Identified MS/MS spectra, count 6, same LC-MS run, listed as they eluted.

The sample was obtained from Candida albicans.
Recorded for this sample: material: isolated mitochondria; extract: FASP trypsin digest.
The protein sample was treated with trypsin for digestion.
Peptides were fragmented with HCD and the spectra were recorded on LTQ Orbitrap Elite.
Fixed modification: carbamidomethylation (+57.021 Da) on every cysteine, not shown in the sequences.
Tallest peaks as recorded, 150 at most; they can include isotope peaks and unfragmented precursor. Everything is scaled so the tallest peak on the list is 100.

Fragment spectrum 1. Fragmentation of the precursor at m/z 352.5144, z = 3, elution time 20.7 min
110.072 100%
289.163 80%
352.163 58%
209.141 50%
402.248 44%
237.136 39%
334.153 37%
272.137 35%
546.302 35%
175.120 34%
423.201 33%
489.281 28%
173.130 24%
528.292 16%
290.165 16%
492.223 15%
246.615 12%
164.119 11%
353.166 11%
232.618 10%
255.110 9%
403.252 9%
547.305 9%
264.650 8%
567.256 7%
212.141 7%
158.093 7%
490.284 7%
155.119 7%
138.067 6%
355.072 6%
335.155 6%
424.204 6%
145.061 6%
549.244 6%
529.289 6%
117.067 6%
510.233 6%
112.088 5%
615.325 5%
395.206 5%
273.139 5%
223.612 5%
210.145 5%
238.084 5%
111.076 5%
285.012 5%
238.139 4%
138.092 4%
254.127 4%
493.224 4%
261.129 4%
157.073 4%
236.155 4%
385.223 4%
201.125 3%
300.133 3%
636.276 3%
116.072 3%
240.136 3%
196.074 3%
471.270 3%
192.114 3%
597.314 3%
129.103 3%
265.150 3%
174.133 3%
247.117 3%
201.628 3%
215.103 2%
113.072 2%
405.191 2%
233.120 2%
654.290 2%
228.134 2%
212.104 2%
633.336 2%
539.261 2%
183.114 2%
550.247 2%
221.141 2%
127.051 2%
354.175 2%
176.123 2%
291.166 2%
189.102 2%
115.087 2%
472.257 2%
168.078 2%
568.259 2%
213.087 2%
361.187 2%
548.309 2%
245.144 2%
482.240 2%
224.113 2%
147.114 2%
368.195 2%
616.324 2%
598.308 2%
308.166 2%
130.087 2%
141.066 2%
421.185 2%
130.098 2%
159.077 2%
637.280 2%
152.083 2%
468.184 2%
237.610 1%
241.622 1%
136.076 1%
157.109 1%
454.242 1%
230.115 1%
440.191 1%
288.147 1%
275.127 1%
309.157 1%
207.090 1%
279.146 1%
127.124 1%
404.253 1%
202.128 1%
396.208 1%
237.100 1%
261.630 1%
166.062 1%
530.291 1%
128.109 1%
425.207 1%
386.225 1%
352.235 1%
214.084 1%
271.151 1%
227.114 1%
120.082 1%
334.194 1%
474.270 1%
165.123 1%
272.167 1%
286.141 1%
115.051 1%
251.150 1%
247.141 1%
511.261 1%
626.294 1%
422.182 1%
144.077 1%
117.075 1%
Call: HVDASGSINR (secure, 99%)
Mass error: +5.5 ppm
Taxon: Candida albicans
Fragment assignments:
* 110.072 = H immonium
* 111.076 = H immonium isotope
* 112.088 = R-NH3 immonium
* 117.067 = SG-CO internal
* 127.051 = SG-H2O internal
* 141.066 = AS-H2O internal
* 145.061 = SG internal
* 157.109 = y1-H2O
* 158.093 = y1-NH3
* 159.077 = AS internal
* 173.130 = SI-CO internal
* 174.133 = SI-CO internal isotope
* 175.120 = y1
* 176.123 = y1 isotope
* 183.114 = SI-H2O internal
* 201.125 = SI internal
* 202.128 = SI internal isotope
* 209.141 = a2
* 210.145 = a2 isotope
* 212.104 = b4++
* 215.103 = VD internal
* 228.134 = IN internal
* 237.136 = b2
* 238.139 = b2 isotope
* 245.144 = y4++
* 246.615 = b5-H2O++
* 247.117 = b5-H2O++ isotope
* 264.650 = y5-H2O++
* 265.150 = y5-H2O++ isotope
* 271.151 = y2-H2O
* 272.137 = y2-NH3
* 273.139 = y2-NH3 isotope
* 275.127 = b6-H2O++
* 286.141 = VDA internal
* 289.163 = y2
* 290.165 = y2 isotope
* 291.166 = y2 2nd isotope
* 308.166 = y6-H2O++
* 334.153 = b3-H2O
* 335.155 = b3-H2O isotope
* 385.223 = y3-NH3
* 386.225 = y3-NH3 isotope
* 395.206 = a4
* 396.208 = a4 isotope
* 402.248 = y3
* 403.252 = y3 isotope
* 404.253 = y3 2nd isotope
* 405.191 = b4-H2O
* 423.201 = b4
* 424.204 = b4 isotope
* 425.207 = b4 2nd isotope
* 471.270 = y4-H2O
* 472.257 = y4-NH3
* 482.240 = a5
* 489.281 = y4
* 490.284 = y4 isotope
* 492.223 = b5-H2O
* 493.224 = b5-H2O isotope
* 510.233 = b5
* 528.292 = y5-H2O
* 539.261 = a6
* 546.302 = y5
* 547.305 = y5 isotope
* 548.309 = y5 2nd isotope
* 549.244 = b6-H2O
* 550.247 = b6-H2O isotope
* 567.256 = b6
* 568.259 = b6 isotope
* 615.325 = y6-H2O
* 616.324 = y6-H2O isotope
* 626.294 = a7
* 633.336 = y6
* 636.276 = b7-H2O
* 637.280 = b7-H2O isotope
* 654.290 = b7

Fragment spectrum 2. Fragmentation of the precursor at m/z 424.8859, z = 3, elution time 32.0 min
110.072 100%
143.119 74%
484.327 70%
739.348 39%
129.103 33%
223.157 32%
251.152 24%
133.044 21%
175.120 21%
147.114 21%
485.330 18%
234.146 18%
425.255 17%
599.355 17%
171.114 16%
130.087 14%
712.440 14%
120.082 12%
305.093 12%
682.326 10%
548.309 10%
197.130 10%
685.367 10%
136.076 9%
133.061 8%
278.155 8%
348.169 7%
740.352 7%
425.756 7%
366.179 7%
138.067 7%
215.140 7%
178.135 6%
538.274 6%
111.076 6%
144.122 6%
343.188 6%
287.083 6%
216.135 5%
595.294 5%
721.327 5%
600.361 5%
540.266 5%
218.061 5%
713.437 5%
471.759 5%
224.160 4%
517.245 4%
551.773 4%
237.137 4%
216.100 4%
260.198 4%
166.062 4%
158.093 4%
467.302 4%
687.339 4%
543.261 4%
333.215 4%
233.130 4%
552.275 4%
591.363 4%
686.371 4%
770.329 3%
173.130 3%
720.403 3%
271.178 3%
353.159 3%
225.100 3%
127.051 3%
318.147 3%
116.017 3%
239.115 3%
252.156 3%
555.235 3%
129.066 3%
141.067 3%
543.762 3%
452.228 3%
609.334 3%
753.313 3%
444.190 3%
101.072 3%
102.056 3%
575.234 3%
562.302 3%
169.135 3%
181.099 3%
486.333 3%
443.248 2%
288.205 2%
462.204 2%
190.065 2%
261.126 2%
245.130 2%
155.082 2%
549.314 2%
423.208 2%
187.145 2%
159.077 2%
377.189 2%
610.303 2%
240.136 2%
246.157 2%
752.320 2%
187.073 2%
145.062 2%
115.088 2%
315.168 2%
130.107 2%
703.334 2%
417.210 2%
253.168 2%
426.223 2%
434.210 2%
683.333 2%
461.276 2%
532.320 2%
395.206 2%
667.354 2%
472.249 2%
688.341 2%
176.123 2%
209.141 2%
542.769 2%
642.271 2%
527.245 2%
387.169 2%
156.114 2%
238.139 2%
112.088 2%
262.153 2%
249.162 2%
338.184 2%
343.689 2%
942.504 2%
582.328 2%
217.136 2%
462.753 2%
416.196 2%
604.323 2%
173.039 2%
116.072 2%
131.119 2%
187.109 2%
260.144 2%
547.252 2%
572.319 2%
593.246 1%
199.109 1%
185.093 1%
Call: GLCGSIHSQVSK (secure, 99%)
Mass error: +5.2 ppm
Taxon: Candida albicans
Fragment assignments:
* 101.072 = Q immonium
* 110.072 = H immonium
* 111.076 = H immonium isotope
* 129.103 = y1-H2O
* 130.087 = y1-NH3
* 130.107 = y1-H2O isotope
* 133.044 = C(cam) immonium
* 143.119 = a2
* 144.122 = a2 isotope
* 147.114 = y1
* 171.114 = b2
* 216.135 = y2-H2O
* 217.136 = y2-H2O isotope
* 234.146 = y2
* 287.083 = CGS-H2O internal
* 305.093 = CGS internal
* 315.168 = SQV internal
* 333.215 = y3
* 338.184 = SIH internal
* 343.188 = y6++
* 343.689 = y6++ isotope
* 353.159 = HSQ internal
* 395.206 = GSIH internal
* 443.248 = y8++
* 452.228 = HSQV internal
* 461.276 = y4
* 462.204 = b9-NH3++
* 462.753 = y9-H2O++
* 471.759 = y9++
* 542.769 = y10-H2O++
* 543.261 = y10-NH3++
* 543.762 = y10-NH3++ isotope
* 548.309 = y5
* 549.314 = y5 isotope
* 551.773 = y10++
* 552.275 = y10++ isotope
* 667.354 = y6-H2O
* 685.367 = y6
* 686.371 = y6 isotope
* 942.504 = y9
Likely co-fragmented peptide: HLDPVLR, 2+, precursor 425.25. Ions: y1 175.120, b2 251.152, y2 288.205, b3 366.179, y4 484.327, b5 562.302, y5 599.355, y6 712.440

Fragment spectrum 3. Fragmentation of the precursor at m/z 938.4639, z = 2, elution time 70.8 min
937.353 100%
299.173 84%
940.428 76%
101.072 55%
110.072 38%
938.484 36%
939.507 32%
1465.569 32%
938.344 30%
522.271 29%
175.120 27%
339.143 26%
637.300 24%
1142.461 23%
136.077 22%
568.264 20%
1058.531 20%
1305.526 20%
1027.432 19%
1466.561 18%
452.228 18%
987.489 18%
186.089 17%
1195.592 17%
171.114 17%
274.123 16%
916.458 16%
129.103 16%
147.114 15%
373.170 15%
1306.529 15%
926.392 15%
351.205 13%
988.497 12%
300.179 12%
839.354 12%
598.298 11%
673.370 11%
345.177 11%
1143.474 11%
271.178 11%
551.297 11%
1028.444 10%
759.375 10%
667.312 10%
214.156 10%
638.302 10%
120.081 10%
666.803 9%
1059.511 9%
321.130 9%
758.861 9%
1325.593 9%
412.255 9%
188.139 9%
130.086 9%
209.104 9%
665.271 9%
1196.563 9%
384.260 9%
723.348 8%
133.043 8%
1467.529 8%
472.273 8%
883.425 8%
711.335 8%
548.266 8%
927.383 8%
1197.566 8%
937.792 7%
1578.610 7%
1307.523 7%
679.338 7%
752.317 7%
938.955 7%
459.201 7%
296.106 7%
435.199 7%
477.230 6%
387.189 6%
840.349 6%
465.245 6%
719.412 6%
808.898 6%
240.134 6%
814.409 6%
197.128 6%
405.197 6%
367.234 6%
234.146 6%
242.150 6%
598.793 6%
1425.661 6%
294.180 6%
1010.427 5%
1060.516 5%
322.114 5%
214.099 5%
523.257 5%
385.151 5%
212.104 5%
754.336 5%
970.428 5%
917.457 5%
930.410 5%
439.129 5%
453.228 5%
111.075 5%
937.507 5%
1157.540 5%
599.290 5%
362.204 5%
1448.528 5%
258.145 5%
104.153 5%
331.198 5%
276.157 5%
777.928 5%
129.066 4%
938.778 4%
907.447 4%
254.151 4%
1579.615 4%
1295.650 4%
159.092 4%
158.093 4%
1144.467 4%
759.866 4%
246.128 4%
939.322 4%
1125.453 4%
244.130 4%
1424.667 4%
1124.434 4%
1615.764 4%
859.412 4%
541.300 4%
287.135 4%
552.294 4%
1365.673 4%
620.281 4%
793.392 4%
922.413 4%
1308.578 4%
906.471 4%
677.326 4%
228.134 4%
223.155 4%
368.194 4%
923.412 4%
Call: SNHLVQNLCVYADQSK (secure, 99%)
Mass error: +10.0 ppm
Taxon: Candida albicans
Fragment assignments:
* 101.072 = Q immonium
* 110.072 = H immonium
* 111.075 = H immonium isotope
* 129.103 = y1-H2O
* 130.086 = y1-NH3
* 133.043 = C(cam) immonium
* 136.077 = Y immonium
* 147.114 = y1
* 234.146 = y2
* 321.130 = b3-H2O
* 322.114 = b3-NH3
* 339.143 = b3
* 345.177 = y3-NH3
* 362.204 = y3
* 435.199 = b4-NH3
* 452.228 = b4
* 453.228 = b4 isotope
* 477.230 = y4
* 548.266 = y5
* 551.297 = b5
* 711.335 = y6
* 793.392 = b7
* 970.428 = y8
Likely co-fragmented peptide: YPNQQEHLAHNIAVHAAGADAAIQDR, 3+, precursor 937.47. Ions: y1 175.120, y6 673.370, y9 916.458, y10 987.489, y11 1058.531, y12 1195.592

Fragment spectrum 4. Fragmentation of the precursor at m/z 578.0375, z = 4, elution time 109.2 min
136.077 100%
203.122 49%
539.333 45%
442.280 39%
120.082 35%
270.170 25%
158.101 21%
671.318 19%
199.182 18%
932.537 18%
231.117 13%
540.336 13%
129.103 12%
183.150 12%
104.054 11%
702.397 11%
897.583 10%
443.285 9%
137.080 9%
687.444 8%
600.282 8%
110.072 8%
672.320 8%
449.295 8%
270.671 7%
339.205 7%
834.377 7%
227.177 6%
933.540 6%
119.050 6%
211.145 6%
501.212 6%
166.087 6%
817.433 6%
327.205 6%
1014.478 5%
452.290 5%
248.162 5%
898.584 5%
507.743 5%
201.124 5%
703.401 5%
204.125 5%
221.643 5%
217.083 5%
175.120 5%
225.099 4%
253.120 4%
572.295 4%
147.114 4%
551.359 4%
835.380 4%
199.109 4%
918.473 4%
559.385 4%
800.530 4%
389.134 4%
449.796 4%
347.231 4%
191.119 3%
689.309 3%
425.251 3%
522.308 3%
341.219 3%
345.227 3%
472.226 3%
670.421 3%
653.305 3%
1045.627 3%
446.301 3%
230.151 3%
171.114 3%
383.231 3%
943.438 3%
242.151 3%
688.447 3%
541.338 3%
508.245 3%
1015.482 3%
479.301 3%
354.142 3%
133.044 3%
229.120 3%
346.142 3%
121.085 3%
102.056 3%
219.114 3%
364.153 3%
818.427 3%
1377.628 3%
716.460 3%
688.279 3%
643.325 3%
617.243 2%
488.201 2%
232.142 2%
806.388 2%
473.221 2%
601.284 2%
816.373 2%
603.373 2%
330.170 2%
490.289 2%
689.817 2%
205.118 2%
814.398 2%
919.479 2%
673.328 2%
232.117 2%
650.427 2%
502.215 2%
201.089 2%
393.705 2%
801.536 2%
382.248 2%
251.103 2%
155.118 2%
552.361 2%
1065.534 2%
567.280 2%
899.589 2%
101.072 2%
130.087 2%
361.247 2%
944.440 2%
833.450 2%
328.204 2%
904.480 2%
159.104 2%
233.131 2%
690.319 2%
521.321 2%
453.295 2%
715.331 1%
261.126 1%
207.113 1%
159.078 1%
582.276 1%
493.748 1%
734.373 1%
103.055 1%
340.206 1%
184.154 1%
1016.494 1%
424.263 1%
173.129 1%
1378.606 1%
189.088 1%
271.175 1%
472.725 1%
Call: MVPTKPMCVEAFTDYPPLGR (secure, 99%)
Mass error: +6.7 ppm
Taxon: Candida albicans
Fragment assignments:
* 102.056 = E immonium
* 104.054 = M immonium
* 120.082 = F immonium
* 121.085 = F immonium isotope
* 133.044 = C(cam) immonium
* 136.077 = Y immonium
* 137.080 = Y immonium isotope
* 171.114 = LG internal
* 175.120 = y1
* 183.150 = PL-CO internal
* 184.154 = PL-CO internal isotope
* 189.088 = TD-CO internal
* 191.119 = AF-CO internal
* 199.109 = PT internal
* 201.089 = EA internal
* 201.124 = VE-CO internal
* 203.122 = a2
* 204.125 = a2 isotope
* 211.145 = PL internal
* 217.083 = TD internal
* 219.114 = AF internal
* 221.643 = y4++
* 229.120 = VE internal
* 230.151 = TK internal
* 231.117 = b2
* 232.142 = y2
* 233.131 = YP-CO internal
* 261.126 = YP internal
* 270.170 = y5++
* 270.671 = y5++ isotope
* 271.175 = y5++ 2nd isotope
* 327.205 = PTK internal
* 328.204 = y3-NH3
* 345.227 = y3
* 346.142 = FTD-H2O internal
* 364.153 = FTD internal
* 389.134 = PMC internal
* 425.251 = y4-NH3
* 442.280 = y4
* 443.285 = y4 isotope
* 473.221 = b8++
* 488.201 = PMCV internal
* 522.308 = y5-NH3
* 539.333 = y5
* 540.336 = y5 isotope
* 541.338 = y5 2nd isotope
* 617.243 = PMCVE internal
* 688.279 = PMCVEA internal
* 702.397 = y6
* 703.401 = y6 isotope
* 715.331 = PTKPMC internal
* 817.433 = y7
* 918.473 = y8
* 919.479 = y8 isotope
* 1065.534 = y9

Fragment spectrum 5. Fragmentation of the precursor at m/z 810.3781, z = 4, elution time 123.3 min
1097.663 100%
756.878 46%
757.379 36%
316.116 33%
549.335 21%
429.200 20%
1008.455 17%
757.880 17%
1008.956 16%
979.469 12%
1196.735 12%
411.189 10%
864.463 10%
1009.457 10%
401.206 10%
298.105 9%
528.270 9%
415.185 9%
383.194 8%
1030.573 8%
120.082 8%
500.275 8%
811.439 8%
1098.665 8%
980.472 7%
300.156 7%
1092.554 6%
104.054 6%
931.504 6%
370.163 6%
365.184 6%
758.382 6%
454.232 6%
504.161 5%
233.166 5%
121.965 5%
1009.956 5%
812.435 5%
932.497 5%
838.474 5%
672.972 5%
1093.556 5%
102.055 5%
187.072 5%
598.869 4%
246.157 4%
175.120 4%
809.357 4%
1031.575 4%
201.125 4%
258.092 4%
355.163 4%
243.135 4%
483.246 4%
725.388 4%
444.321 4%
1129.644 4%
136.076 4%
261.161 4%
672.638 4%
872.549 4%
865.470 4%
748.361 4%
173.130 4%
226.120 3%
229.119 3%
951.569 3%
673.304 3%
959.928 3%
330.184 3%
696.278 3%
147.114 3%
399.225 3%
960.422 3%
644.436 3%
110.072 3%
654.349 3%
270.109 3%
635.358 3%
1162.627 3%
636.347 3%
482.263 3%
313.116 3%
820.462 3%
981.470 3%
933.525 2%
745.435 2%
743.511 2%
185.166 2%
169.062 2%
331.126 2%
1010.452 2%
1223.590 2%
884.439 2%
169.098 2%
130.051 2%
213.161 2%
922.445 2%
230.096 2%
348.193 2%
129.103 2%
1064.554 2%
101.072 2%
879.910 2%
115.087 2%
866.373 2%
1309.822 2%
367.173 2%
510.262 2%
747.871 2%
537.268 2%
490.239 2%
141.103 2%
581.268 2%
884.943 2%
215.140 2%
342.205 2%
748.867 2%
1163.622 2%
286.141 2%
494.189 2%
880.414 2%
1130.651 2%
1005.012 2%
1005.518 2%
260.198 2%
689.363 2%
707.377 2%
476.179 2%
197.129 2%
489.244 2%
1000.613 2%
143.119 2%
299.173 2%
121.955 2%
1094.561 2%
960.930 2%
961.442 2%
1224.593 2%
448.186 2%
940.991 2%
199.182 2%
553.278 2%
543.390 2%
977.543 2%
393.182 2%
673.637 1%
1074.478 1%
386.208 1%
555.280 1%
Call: GEGHWEILGIMPCMDPPRDDTAATVNEAR (probable, 90%)
Mass error: +5.9 ppm
Taxon: Candida albicans
Fragment assignments:
* 102.055 = E immonium
* 104.054 = M immonium
* 110.072 = H immonium
* 169.062 = b2-H2O
* 175.120 = y1
* 187.072 = b2
* 246.157 = y2
* 386.208 = ATVN internal
* 489.244 = y4
* 490.239 = b9++
* 504.161 = PCMD internal
* 581.268 = PPRDD internal
* 672.638 = y18+++
* 672.972 = y18+++ isotope
* 673.304 = y18+++ 2nd isotope
* 673.637 = y18+++ 3rd isotope
* 689.363 = y6
* 696.278 = b6
* 747.871 = y14-H2O++
* 748.361 = y14-NH3++
* 748.867 = y14-NH3++ isotope
* 756.878 = y14++
* 757.379 = y14++ isotope
* 757.880 = y14++ 2nd isotope
* 758.382 = y14++ 3rd isotope
* 879.910 = y16++
* 880.414 = y16++ isotope
* 922.445 = b8
* 959.928 = y17++
* 960.422 = y17++ isotope
* 960.930 = y17++ 2nd isotope
* 979.469 = b9
* 980.472 = b9 isotope
* 981.470 = b9 2nd isotope
* 1008.455 = y18++
* 1008.956 = y18++ isotope
* 1009.457 = y18++ 2nd isotope
* 1009.956 = y18++ 3rd isotope
* 1064.554 = a10
* 1092.554 = b10
* 1093.556 = b10 isotope
* 1094.561 = b10 2nd isotope
* 1223.590 = b11
* 1224.593 = b11 isotope

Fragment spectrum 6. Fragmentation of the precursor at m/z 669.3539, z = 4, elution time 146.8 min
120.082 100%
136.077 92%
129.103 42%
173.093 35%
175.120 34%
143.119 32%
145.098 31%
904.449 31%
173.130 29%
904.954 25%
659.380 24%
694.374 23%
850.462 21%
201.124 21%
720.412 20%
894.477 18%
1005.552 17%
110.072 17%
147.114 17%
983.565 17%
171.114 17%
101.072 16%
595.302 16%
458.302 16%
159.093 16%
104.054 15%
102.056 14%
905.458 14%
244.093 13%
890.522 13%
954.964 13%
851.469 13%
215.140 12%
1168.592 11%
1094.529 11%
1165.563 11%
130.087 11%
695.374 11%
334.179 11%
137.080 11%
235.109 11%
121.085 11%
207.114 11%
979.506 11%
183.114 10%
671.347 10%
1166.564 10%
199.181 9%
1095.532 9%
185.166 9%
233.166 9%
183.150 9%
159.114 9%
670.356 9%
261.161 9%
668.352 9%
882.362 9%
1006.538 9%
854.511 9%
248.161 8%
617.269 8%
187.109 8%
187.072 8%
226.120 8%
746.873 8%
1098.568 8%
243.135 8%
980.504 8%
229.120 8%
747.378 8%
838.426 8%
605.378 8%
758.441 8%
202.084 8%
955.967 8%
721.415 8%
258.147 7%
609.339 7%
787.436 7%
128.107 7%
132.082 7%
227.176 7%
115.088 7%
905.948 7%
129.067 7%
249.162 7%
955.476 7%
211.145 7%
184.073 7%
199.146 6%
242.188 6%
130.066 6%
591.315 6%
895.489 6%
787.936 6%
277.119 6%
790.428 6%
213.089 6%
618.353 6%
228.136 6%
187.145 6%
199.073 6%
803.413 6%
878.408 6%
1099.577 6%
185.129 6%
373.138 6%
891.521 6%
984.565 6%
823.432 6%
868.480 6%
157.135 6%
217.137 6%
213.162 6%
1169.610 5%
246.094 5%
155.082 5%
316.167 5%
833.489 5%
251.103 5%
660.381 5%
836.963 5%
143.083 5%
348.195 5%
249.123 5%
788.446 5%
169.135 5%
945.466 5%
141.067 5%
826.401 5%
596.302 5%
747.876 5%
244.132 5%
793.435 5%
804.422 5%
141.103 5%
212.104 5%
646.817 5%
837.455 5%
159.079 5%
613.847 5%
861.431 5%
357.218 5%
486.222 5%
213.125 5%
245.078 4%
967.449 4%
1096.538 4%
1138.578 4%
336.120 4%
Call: MNEELINSAVSFLKDPQVGGSPLTK (probable, 90%)
Mass error: +6.8 ppm
Taxon: Candida albicans
Fragment assignments:
* 101.072 = Q immonium
* 102.056 = E immonium
* 104.054 = M immonium
* 120.082 = F immonium
* 121.085 = F immonium isotope
* 129.103 = y1-H2O
* 130.087 = y1-NH3
* 147.114 = y1
* 246.094 = b2
* 248.161 = y2
* 458.302 = y4
* 613.847 = y12++
* 617.269 = b5
* 659.380 = y7
* 660.381 = y7 isotope
* 758.441 = y8
* 787.436 = y15++
* 787.936 = y15++ isotope
* 836.963 = y16++
* 868.480 = y9-H2O
* 983.565 = y10
* 984.565 = y10 isotope
* 1098.568 = y11
* 1099.577 = y11 isotope